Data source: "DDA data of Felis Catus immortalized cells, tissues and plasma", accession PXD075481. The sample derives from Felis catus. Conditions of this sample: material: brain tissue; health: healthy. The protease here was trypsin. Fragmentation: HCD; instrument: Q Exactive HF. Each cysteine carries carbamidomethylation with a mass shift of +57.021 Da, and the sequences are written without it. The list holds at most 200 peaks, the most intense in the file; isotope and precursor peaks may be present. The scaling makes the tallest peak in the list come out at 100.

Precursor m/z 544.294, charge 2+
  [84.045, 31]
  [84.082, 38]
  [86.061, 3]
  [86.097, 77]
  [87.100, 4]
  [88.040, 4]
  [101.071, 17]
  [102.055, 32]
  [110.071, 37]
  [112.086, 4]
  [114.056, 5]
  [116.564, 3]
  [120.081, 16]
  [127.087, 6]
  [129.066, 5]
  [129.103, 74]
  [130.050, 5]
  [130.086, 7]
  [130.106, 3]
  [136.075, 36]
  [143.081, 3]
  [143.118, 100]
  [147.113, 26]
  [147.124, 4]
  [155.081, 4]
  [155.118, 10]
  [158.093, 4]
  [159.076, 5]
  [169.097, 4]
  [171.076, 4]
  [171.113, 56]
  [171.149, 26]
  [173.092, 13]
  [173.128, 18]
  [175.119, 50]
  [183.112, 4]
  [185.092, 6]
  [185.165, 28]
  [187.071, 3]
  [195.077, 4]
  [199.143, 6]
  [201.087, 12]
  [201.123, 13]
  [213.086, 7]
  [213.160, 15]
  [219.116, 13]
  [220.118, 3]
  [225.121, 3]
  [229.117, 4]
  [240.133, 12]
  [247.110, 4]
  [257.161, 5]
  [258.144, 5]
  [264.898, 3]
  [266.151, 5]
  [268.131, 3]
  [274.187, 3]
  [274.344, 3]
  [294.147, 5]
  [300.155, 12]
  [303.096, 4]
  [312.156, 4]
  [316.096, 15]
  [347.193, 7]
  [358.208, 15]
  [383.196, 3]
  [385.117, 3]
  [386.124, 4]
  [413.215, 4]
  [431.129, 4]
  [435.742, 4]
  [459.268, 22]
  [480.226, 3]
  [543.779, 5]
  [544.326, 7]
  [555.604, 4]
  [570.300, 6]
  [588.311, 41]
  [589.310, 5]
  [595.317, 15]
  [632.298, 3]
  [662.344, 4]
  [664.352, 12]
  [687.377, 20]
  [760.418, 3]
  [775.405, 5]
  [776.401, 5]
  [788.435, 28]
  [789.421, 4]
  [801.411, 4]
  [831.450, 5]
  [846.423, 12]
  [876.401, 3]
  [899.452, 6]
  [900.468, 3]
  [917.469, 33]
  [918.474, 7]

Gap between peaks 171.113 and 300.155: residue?
The gap amounts to 129.042; the matching residue is glutamate (E) at residue mass 129.043.

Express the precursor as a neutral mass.
1086.573 Da, found by subtracting 1.00728 from the m/z and multiplying the difference by 2.

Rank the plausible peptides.
AVETVEANVR
Estimated confidence: 0.99

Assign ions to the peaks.
143.118 (a2) | 171.113 (b2) | 175.119 (y1) | 588.311 (y5) | 917.469 (y8) | 102.055 (immonium E) | 84.045 (immonium E-H2O) | 459.268 (y4) | 687.377 (y6) | 300.155 (b3) | 918.474 (y8 M+1) | 899.452 (y8-H2O) | 570.300 (y5-H2O) | 257.161 (y2-NH3) | 589.310 (y5 M+1) | 158.093 (y1-NH3) | 112.086 (immonium R-NH3) | 274.187 (y2) | 383.196 (b4-H2O)

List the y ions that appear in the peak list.
y1, y2, y4, y5, y6 and y8.